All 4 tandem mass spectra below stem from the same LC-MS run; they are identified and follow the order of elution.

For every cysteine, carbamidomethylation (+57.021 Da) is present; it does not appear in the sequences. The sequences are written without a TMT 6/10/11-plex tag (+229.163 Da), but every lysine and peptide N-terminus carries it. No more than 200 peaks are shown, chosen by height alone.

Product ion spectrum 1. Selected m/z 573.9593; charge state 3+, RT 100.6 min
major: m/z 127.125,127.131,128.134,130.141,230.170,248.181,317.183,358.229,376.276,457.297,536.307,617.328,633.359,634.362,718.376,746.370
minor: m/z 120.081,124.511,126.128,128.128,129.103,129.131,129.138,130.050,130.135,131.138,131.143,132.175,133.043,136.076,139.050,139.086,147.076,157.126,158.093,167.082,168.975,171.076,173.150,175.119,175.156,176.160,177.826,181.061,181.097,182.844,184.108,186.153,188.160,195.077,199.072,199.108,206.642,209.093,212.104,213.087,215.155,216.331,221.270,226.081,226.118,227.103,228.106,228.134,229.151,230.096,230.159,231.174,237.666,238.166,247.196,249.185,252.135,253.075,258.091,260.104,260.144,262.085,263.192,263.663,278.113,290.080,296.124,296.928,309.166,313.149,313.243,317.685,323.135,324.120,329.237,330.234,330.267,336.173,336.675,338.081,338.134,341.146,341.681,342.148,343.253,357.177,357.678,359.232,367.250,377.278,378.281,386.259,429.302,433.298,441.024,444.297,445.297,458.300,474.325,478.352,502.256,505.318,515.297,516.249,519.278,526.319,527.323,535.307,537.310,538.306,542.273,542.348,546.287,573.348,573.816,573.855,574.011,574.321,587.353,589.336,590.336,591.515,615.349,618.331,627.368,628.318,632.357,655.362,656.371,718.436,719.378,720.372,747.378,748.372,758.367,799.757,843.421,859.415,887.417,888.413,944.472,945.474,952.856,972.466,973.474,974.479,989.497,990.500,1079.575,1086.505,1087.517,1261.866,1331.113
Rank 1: QVCEPENPCK at M+1 (prob. 0.99)
Organism: Homo sapiens | Precursor neutral mass: 1718.856 Da (M+1 peak)
Ion assignments:
* 126.128 = tag reporter
* 127.125 = tag reporter
* 127.131 = tag reporter
* 128.128 = tag reporter
* 128.134 = tag reporter
* 129.131 = tag reporter
* 129.138 = tag reporter
* 130.135 = tag reporter
* 130.141 = tag reporter
* 131.138 = tag reporter
* 131.143 = tag reporter
* 133.043 = Imm-C(cam)
* 184.108 = int(NP-CO)
* 199.108 = int(EP-CO)
* 209.093 = int(EP-H2O)
* 212.104 = int(NP)
* 227.103 = int(EP)
* 228.106 = int(EP) isotope
* 230.096 = int(PC-CO)
* 230.170 = whole tag
* 231.174 = whole tag isotope
* 258.091 = int(PC)
* 260.104 = int(VC)
* 260.144 = y2-NH3^2+
* 262.085 = int(CE-CO)
* 290.080 = int(CE)
* 317.183 = y3^2+
* 317.685 = y3^2+ isotope
* 323.135 = int(PEN-H2O)
* 330.234 = a1
* 341.146 = int(PEN)
* 342.148 = int(PEN) isotope
* 358.229 = b1
* 359.232 = b1 isotope
* 376.276 = y1
* 377.278 = y1 isotope
* 378.281 = y1 2nd isotope
* 429.302 = a2
* 457.297 = b2
* 458.300 = b2 isotope
* 519.278 = y2-NH3
* 536.307 = y2
* 537.310 = y2 isotope
* 589.336 = a3
* 590.336 = a3 isotope
* 615.349 = y3-H2O
* 617.328 = b3
* 618.331 = b3 isotope
* 633.359 = y3
* 634.362 = y3 isotope
* 718.376 = a4
* 719.378 = a4 isotope
* 746.370 = b4
* 747.378 = b4 isotope
* 843.421 = b5
* 859.415 = y5-NH3
* 944.472 = a6
* 945.474 = a6 isotope
* 972.466 = b6
* 973.474 = b6 isotope
* 974.479 = b6 2nd isotope
* 1086.505 = b7
* 1087.517 = b7 isotope

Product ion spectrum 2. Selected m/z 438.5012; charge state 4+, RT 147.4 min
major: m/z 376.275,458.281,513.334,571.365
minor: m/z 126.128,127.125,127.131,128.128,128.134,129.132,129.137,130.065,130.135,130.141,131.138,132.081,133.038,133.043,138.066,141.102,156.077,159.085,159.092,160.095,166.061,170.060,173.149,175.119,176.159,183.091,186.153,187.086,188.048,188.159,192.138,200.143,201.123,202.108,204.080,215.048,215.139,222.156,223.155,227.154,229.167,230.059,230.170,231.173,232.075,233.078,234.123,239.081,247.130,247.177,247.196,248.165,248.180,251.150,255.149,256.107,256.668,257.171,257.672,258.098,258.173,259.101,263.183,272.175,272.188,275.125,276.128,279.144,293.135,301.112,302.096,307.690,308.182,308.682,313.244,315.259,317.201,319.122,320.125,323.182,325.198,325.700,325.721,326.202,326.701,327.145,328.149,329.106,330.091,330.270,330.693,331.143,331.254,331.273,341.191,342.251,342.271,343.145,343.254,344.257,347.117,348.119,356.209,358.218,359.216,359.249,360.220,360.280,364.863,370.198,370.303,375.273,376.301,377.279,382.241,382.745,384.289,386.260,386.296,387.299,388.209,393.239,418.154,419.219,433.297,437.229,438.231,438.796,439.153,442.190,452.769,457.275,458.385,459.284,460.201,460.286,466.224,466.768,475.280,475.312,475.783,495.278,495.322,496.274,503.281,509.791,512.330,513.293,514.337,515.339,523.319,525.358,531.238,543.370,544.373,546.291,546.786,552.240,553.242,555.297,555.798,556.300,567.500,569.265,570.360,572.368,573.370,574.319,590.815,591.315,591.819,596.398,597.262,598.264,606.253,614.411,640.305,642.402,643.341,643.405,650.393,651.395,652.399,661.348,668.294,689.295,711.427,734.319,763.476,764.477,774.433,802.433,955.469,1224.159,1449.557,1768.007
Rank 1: LDIACWIHHK (prob. 0.99)
Precursor error: +0.2 ppm | Organism: Homo sapiens | Precursor neutral mass: 1749.976 Da | Peptide ends: one end was not made by the enzyme
Ion assignments:
* 126.128 = tag reporter
* 127.125 = tag reporter
* 127.131 = tag reporter
* 128.128 = tag reporter
* 128.134 = tag reporter
* 129.132 = tag reporter
* 129.137 = tag reporter
* 130.135 = tag reporter
* 130.141 = tag reporter
* 131.138 = tag reporter
* 133.043 = Imm-C(cam)
* 159.092 = Imm-W
* 160.095 = Imm-W isotope
* 204.080 = int(AC-CO)
* 223.155 = int(IH-CO)
* 230.170 = whole tag
* 231.173 = whole tag isotope
* 232.075 = int(AC)
* 233.078 = int(AC) isotope
* 247.130 = int(HH-CO)
* 251.150 = int(IH)
* 257.171 = y2^2+
* 257.672 = y2^2+ isotope
* 258.173 = y2^2+ 2nd isotope
* 275.125 = int(HH)
* 276.128 = int(HH) isotope
* 315.259 = a1
* 319.122 = int(CW-CO)
* 320.125 = int(CW-CO) isotope
* 325.700 = y3^2+
* 326.202 = y3^2+ isotope
* 326.701 = y3^2+ 2nd isotope
* 343.254 = b1
* 344.257 = b1 isotope
* 347.117 = int(CW)
* 348.119 = int(CW) isotope
* 359.249 = y1-NH3
* 376.275 = y1
* 377.279 = y1 isotope
* 382.241 = y4^2+
* 382.745 = y4^2+ isotope
* 388.209 = int(IHH)
* 418.154 = int(ACW)
* 437.229 = int(WIH)
* 438.231 = int(WIH) isotope
* 458.281 = b2
* 459.284 = b2 isotope
* 460.201 = int(CWI)
* 460.286 = b2 2nd isotope
* 466.768 = y5-NH3^2+
* 475.280 = y5^2+
* 475.783 = y5^2+ isotope
* 495.322 = y2-H2O
* 513.334 = y2
* 514.337 = y2 isotope
* 515.339 = y2 2nd isotope
* 531.238 = int(IACW)
* 543.370 = a3
* 544.373 = a3 isotope
* 546.786 = y6-NH3^2+
* 555.297 = y6^2+
* 555.798 = y6^2+ isotope
* 556.300 = y6^2+ 2nd isotope
* 571.365 = b3
* 572.368 = b3 isotope
* 573.370 = b3 2nd isotope
* 590.815 = y7^2+
* 591.315 = y7^2+ isotope
* 591.819 = y7^2+ 2nd isotope
* 597.262 = int(CWIH)
* 598.264 = int(CWIH) isotope
* 614.411 = a4
* 642.402 = b4
* 643.405 = b4 isotope
* 650.393 = y3
* 651.395 = y3 isotope
* 652.399 = y3 2nd isotope
* 763.476 = y4
* 764.477 = y4 isotope
* 774.433 = a5
* 802.433 = b5

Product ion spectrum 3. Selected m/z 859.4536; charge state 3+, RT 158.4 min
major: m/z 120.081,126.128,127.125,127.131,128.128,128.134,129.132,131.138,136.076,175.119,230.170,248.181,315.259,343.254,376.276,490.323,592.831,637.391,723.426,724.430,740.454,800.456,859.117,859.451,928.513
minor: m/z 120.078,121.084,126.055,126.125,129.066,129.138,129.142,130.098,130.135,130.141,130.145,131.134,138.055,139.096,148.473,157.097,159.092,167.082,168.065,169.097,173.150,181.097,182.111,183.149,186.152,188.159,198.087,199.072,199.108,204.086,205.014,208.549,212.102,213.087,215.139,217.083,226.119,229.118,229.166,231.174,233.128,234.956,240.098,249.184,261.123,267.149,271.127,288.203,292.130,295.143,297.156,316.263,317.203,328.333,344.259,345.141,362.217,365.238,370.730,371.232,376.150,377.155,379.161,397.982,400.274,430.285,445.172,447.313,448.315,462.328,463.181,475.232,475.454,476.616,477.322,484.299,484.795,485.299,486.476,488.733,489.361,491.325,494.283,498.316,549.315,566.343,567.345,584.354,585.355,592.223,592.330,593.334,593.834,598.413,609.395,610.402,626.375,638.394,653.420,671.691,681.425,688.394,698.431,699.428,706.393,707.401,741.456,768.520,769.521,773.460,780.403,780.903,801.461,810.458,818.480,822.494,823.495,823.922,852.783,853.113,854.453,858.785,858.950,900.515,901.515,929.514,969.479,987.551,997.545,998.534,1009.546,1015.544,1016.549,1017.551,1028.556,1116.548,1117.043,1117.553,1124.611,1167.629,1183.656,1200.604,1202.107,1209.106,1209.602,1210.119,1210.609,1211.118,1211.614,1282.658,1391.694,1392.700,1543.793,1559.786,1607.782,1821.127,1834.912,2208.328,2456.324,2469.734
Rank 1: IFFYQSPYDSEQ[Deamidated]VPQALRR at M+2 (prob. 0.85) / IFFYQSPYDSEQVPQALRR at M+3 (prob. 0.05)
The extra dalton could be deamidation or an isotope peak.
Organism: Homo sapiens | Precursor neutral mass: 2575.339 Da (M+2 peak)
Ion assignments for the first candidate:
* 120.081 = Imm-F
* 121.084 = Imm-F isotope
* 126.125 = tag reporter
* 126.128 = tag reporter
* 127.125 = tag reporter
* 127.131 = tag reporter
* 128.128 = tag reporter
* 128.134 = tag reporter
* 129.132 = tag reporter
* 129.138 = tag reporter
* 129.142 = tag reporter
* 130.135 = tag reporter
* 130.141 = tag reporter
* 130.145 = tag reporter
* 131.134 = tag reporter
* 131.138 = tag reporter
* 136.076 = Imm-Y
* 175.119 = y1
* 199.072 = int(SE-H2O)
* 217.083 = int(SE)
* 226.119 = int(PQ)
* 229.118 = int(Q[Deamidated]V)
* 230.170 = whole tag
* 231.174 = whole tag isotope
* 233.128 = int(PY-CO)
* 261.123 = int(PY)
* 267.149 = int(FF-CO)
* 292.130 = int(YQ)
* 295.143 = int(FF)
* 297.156 = int(PQA)
* 315.259 = a1
* 316.263 = a1 isotope
* 343.254 = b1
* 344.259 = b1 isotope
* 362.217 = y6-NH3^2+
* 370.730 = y6^2+
* 371.232 = y6^2+ isotope
* 376.150 = int(PYD)
* 377.155 = int(PYD) isotope
* 379.161 = int(YQS)
* 462.328 = a2
* 463.181 = int(SPYD)
* 484.795 = y8^2+
* 485.299 = y8^2+ isotope
* 490.323 = b2
* 491.325 = b2 isotope
* 498.316 = y4-NH3
* 549.315 = y9^2+
* 566.343 = int(PQALR)
* 567.345 = int(PQALR) isotope
* 592.223 = int(PYDSE)
* 592.831 = y10^2+
* 593.334 = y10^2+ isotope
* 593.834 = y10^2+ 2nd isotope
* 609.395 = a3
* 610.402 = a3 isotope
* 626.375 = y5-NH3
* 637.391 = b3
* 638.394 = b3 isotope
* 723.426 = y6-NH3
* 724.430 = y6-NH3 isotope
* 740.454 = y6
* 741.456 = y6 isotope
* 780.403 = y13^2+
* 780.903 = y13^2+ isotope
* 800.456 = b4
* 801.461 = b4 isotope
* 822.494 = y7-NH3
* 823.495 = y7-NH3 isotope
* 823.922 = y14^2+
* 852.783 = precursor-H2O^3+
* 853.113 = precursor-H2O^3+ isotope
* 858.785 = precursor^3+
* 859.117 = precursor^3+ isotope
* 859.451 = precursor^3+ 2nd isotope
* 900.515 = a5
* 901.515 = a5 isotope
* 928.513 = b5
* 929.514 = b5 isotope
* 969.479 = y16^2+
* 987.551 = a6
* 997.545 = b6-H2O
* 998.534 = b6-NH3
* 1015.544 = b6
* 1016.549 = b6 isotope
* 1017.551 = b6 2nd isotope
* 1116.548 = y18^2+
* 1117.043 = y18^2+ isotope
* 1117.553 = y18^2+ 2nd isotope
* 1167.629 = y10-NH3
* 1200.604 = b18^2+
* 1282.658 = y11-NH3
* 1559.786 = y13

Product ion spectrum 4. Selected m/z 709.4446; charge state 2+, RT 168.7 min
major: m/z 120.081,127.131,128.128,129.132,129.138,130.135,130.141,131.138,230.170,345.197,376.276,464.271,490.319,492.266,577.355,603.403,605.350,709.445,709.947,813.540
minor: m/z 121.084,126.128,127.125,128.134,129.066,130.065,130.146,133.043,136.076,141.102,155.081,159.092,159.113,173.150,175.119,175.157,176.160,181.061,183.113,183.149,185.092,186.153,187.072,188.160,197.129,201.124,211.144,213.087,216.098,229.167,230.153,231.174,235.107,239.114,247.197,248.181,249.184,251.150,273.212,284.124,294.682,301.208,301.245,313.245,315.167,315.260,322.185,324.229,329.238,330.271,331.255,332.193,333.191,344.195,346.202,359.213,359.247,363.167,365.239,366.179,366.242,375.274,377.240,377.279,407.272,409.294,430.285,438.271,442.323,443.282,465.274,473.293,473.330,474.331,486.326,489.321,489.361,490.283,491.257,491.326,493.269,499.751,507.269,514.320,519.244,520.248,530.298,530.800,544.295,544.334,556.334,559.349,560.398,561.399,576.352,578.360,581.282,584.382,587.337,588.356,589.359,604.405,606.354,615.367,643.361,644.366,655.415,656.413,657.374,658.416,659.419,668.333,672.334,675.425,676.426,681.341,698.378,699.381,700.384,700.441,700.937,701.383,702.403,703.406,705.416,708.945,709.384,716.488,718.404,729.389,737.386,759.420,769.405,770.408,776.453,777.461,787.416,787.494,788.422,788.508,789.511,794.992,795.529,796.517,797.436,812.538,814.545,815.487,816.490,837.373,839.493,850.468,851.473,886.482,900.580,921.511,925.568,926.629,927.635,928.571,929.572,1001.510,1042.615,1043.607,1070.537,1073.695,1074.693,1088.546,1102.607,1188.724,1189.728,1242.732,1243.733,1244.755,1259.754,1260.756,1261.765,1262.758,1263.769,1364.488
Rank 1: DFLPLLNK (prob. 0.99)
Precursor error: +0.0 ppm | Organism: Homo sapiens | Precursor neutral mass: 1416.875 Da | Peptide ends: one end was not made by the enzyme
Ion assignments:
* 120.081 = Imm-F
* 121.084 = Imm-F isotope
* 126.128 = tag reporter
* 127.125 = tag reporter
* 127.131 = tag reporter
* 128.128 = tag reporter
* 128.134 = tag reporter
* 129.132 = tag reporter
* 129.138 = tag reporter
* 130.135 = tag reporter
* 130.141 = tag reporter
* 130.146 = tag reporter
* 131.138 = tag reporter
* 183.149 = int(LP-CO)
* 211.144 = int(LP)
* 230.170 = whole tag
* 231.174 = whole tag isotope
* 324.229 = int(LPL)
* 345.197 = b1
* 346.202 = b1 isotope
* 359.247 = y1-NH3
* 376.276 = y1
* 377.279 = y1 isotope
* 407.272 = y5^2+
* 438.271 = int(PLLN)
* 464.271 = a2
* 465.274 = a2 isotope
* 473.293 = y2-NH3
* 490.319 = y2
* 491.326 = y2 isotope
* 492.266 = b2
* 493.269 = b2 isotope
* 577.355 = a3
* 578.360 = a3 isotope
* 587.337 = b3-H2O
* 603.403 = y3
* 604.405 = y3 isotope
* 605.350 = b3
* 606.354 = b3 isotope
* 700.441 = precursor-H2O^2+
* 700.937 = precursor-NH3^2+
* 702.403 = b4
* 703.406 = b4 isotope
* 709.445 = precursor^2+
* 709.947 = precursor^2+ isotope
* 716.488 = y4
* 787.494 = a5
* 796.517 = y5-NH3
* 813.540 = y5
* 814.545 = y5 isotope
* 815.487 = b5
* 816.490 = b5 isotope
* 900.580 = a6
* 926.629 = y6
* 927.635 = y6 isotope
* 928.571 = b6
* 929.572 = b6 isotope
* 1042.615 = b7
* 1073.695 = y7
* 1074.693 = y7 isotope

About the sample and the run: The sample was sourced from Homo sapiens. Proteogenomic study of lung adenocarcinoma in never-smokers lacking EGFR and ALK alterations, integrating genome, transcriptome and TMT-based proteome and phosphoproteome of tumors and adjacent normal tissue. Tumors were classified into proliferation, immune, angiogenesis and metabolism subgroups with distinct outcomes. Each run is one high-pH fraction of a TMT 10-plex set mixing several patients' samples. Experimental condition: material: lung tissue; clinical group: never-smoker lung adenocarcinoma without EGFR or ALK alteration; extract: tryptic peptides, high-pH reversed-phase fraction, global proteome; fraction: 23. Digestion of the proteins employed trypsin. Spectra were recorded on Q Exactive using HCD fragmentation.